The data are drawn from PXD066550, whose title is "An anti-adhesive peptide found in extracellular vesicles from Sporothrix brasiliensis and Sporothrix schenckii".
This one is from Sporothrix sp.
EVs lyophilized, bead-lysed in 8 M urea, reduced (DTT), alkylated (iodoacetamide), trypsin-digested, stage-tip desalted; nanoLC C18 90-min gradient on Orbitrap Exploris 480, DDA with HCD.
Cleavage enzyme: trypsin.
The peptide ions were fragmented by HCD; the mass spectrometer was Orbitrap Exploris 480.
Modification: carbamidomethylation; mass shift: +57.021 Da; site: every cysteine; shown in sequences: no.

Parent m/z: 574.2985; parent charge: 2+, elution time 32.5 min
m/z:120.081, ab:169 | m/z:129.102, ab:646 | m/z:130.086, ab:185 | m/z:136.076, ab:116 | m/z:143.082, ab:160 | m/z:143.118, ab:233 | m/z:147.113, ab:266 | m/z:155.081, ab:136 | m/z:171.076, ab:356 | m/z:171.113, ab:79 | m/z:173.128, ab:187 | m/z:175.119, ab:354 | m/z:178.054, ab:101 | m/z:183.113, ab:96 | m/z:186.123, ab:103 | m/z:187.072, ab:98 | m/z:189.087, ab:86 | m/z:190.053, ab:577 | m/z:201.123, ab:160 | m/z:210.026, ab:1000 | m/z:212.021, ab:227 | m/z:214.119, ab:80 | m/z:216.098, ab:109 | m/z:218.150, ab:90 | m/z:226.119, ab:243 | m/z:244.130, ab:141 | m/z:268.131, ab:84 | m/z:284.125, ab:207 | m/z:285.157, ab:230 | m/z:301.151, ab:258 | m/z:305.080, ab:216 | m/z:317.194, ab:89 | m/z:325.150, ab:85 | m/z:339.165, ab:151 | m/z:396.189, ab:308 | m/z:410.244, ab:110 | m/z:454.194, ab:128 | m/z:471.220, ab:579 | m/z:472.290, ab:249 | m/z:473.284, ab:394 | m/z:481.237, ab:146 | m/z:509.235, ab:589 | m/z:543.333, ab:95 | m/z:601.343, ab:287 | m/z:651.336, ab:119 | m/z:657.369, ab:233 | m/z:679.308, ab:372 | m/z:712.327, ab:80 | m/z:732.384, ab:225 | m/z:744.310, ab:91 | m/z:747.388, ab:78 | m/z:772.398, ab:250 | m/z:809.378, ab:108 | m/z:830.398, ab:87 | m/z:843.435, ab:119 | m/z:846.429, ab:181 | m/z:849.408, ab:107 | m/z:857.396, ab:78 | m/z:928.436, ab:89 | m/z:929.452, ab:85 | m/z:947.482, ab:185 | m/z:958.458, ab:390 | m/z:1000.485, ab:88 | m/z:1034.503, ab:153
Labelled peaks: 473.284 = y(5)+; 175.119 = y(1)+; 601.343 = y(6)+; 285.157 = QGV internal; 732.384 = y(7)+; 173.128 = a(2)+; 947.482 = y(9)+; 846.429 = y(8)+; 201.123 = b(2)+; 1034.503 = y(10)+; 183.113 = b(2)-H2O+; 317.194 = y(3)+
Rank 1: LSTNMQGVAAR (99%)
Calculated mass: 1146.5815 Da; Stretches of unproven order: G7-V8